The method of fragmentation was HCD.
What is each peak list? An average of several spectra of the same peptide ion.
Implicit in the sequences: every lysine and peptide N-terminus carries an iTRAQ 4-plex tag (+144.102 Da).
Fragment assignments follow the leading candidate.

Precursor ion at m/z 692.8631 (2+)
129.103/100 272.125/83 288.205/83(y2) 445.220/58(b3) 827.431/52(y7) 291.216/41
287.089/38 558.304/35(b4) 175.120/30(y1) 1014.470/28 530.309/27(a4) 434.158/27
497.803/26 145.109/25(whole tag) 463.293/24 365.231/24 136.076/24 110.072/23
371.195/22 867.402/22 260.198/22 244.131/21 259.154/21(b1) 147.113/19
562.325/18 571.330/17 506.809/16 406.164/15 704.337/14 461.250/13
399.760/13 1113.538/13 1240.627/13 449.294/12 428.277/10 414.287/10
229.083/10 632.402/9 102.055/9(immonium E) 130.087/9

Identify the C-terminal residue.
It is arginine (R).

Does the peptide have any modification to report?
None.

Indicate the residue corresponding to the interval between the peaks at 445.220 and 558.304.
Delta = 113.084; match: leucine or isoleucine (L/I) (residue mass 113.084).

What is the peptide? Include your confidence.
NEGIPTPEDLR [very strong]